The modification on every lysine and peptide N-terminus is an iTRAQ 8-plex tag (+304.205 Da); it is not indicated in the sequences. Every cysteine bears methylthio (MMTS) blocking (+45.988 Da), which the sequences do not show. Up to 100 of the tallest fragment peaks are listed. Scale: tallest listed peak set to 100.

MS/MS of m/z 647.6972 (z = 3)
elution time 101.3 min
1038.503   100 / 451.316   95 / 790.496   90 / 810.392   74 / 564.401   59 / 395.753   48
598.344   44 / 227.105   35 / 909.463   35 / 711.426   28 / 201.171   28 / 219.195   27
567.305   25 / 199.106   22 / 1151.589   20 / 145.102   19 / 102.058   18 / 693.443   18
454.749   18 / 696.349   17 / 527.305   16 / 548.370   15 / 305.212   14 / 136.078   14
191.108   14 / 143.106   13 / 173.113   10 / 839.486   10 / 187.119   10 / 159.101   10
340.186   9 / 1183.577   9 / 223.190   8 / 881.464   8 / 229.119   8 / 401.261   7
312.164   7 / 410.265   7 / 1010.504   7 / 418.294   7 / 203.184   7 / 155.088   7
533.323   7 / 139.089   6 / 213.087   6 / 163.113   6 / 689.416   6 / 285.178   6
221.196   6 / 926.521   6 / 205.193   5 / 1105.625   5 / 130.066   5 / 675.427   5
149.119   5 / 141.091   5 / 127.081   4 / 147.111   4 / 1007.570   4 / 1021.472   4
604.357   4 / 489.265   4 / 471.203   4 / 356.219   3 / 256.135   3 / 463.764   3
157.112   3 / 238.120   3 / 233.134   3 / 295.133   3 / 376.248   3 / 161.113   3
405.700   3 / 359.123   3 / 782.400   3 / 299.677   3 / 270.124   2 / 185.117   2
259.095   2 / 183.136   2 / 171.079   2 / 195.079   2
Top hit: FDENVEIPEIK
How sure: 99%
Other possibilities: none close
Elemental formula: C74[13C]14H141N19[15N]2O27
Calculated mass: 1940.0716 Da
Precursor error: -1.0 ppm
Matched intensity: 53%
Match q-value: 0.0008
Protein: Enoyl reductase (ER) domain-containing protein (LLUT_LOCUS19, A0AAV1VPP2)
Position in protein: 25-35
Observed mass: 1940.070 Da
Peak annotations: 1038.503 is b6, 451.316 is y1, 790.496 is y4, 810.392 is b4, 564.401 is y2, 395.753 is y4++, 909.463 is b5, 567.305 is b2, 1151.589 is b7, 693.443 is y3, 696.349 is b3, 305.212 is tag ion, 340.186 is int EIP, 881.464 is a5, 229.119 is int VE, 1010.504 is a6, 675.427 is y3-H2O, 1021.472 is b6-NH3, 782.400 is a4

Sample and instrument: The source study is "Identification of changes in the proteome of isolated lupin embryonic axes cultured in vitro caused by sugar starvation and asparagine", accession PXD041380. Species listed for the study: Lupinus albus and Lupinus mutabilis. Sample details: material: embryonic axes; time: 96 h in vitro culture; medium: Heller medium. Proteolysis: trypsin. Instrument: Q Exactive.